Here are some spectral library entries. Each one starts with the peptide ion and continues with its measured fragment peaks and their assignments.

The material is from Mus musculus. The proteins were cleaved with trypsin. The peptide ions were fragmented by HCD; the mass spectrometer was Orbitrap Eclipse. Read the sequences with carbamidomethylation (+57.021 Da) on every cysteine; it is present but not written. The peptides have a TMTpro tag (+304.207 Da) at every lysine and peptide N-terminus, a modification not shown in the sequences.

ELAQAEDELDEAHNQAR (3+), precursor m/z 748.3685
* 110.0714 | 117 <imm(H)>
* 155.0815 | 44
* 175.1191 | 110 <y1+>
* 181.6016 | 353
* 200.1028 | 78 <internal AQ>
* 201.0869 | 72 <internal AE>
* 217.0819 | 48 <internal ED-CO>
* 227.0662 | 48 <internal ED-H2O>
* 245.0768 | 205 <internal ED>
* 246.1560 | 63 <y2+>
* 309.6929 | 217
* 313.1623 | 118 <y5++>
* 316.1138 | 106 <internal AED>
* 318.2061 | 42
* 348.6804 | 70 <y6++>
* 356.1092 | 45
* 373.7219 | 161
* 374.2148 | 89 <y3+>
* 404.1973 | 74 <y7-H2O++>
* 409.2407 | 125
* 434.2572 | 452 <b1+>
* 470.7146 | 70 <y8++>
* 471.2304 | 52 <y4-NH3+>
* 473.7623 | 42
* 488.2578 | 332 <y4+>
* 519.3458 | 48 <a2+>
* 527.2574 | 50 <y9++>
* 546.3387 | 44
* 547.3411 | 837 <b2+>
* 582.7736 | 47 <y10-H2O++>
* 590.3825 | 72 <a3+>
* 608.2899 | 73 <y5-NH3+>
* 618.3781 | 999 <b3+>
* 625.3164 | 418 <y5+>
* 635.4056 | 65
* 649.2943 | 39 <y11++>
* 679.3283 | 44 <y6-NH3+>
* 696.3535 | 333 <y6+>
* 716.4192 | 126
* 718.4408 | 66 <a4+>
* 745.4370 | 46
* 746.4368 | 544 <b4+>
* 807.3849 | 89 <y7-H2O+>
* 808.3682 | 62 <y7-NH3+>
* 817.4740 | 253 <b5+>
* 825.3962 | 482 <y7+>
* 923.3961 | 91 <y8-NH3+>
* 940.4229 | 809 <y8+>
* 946.5156 | 165 <b6+>
* 1053.5070 | 422 <y9+>
* 1061.5428 | 196 <b7+>
* 1063.4908 | 42
* 1162.5935 | 47 <a8+>
* 1164.5397 | 90 <y10-H2O+>
* 1182.5494 | 245 <y10+>
* 1190.5867 | 198 <b8+>
* 1280.5537 | 49 <y11-NH3+>
* 1297.5769 | 332 <y11+>
* 1408.6063 | 86 <y12-H2O+>
* 1418.6981 | 49 <b10+>
* 1426.6205 | 194 <y12+>
* 1497.6552 | 231 <y13+>
* 1547.7343 | 42 <b11+>
* 1625.7222 | 47 <y14+>
Confidence in the match: 99%

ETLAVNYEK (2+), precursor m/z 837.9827
* 136.0756 | 45 <imm(Y)>
* 169.0971 | 49
* 169.1335 | 55
* 181.6032 | 248
* 227.0661 | 116
* 230.1701 | 278
* 232.1768 | 69
* 233.1803 | 119
* 240.1341 | 51
* 305.2144 | 251 <whole tag>
* 316.1140 | 143
* 327.1661 | 44
* 387.1509 | 50
* 388.2878 | 112
* 406.2620 | 106 <a1+>
* 434.2571 | 491 <b1+>
* 451.3200 | 513 <y1+>
* 469.2406 | 43
* 491.2784 | 139
* 507.3093 | 71 <a2+>
* 535.3049 | 426 <b2+>
* 538.3519 | 110
* 576.3675 | 49
* 580.3629 | 277 <y2+>
* 604.3627 | 108
* 609.3887 | 69
* 620.3940 | 155 <a3+>
* 630.3771 | 72 <b3-H2O+>
* 648.3889 | 555 <b3+>
* 691.4304 | 93 <a4+>
* 718.4070 | 75
* 719.4261 | 999 <b4+>
* 723.4331 | 56
* 743.4268 | 288 <y3+>
* 790.5001 | 55 <a5+>
* 818.4946 | 602 <b5+>
* 828.9753 | 87 <precursor-H2O++>
* 829.4688 | 105 <precursor-NH3++>
* 840.4432 | 54 <y4-NH3+>
* 857.4688 | 612 <y4+>
* 904.5432 | 47 <a6+>
* 932.5377 | 417 <b6+>
* 956.5375 | 304 <y5+>
* 1027.5753 | 307 <y6+>
* 1067.6051 | 83 <a7+>
* 1095.6011 | 162 <b7+>
* 1140.6591 | 122 <y7+>
* 1224.6447 | 254 <b8+>
* 1241.7051 | 167 <y8+>
* 1242.6581 | 46
* 1370.7487 | 117
* 1442.7767 | 45
* 1445.7942 | 168
* 1496.8008 | 65
* 1497.8002 | 71
* 1500.8108 | 60
* 1501.8146 | 73
* 1502.8132 | 106
* 1513.8177 | 359
* 1514.8186 | 501
* 1516.8273 | 196
* 1517.8284 | 337
* 1518.8324 | 377
* 1519.8376 | 572
Confidence in the match: 99%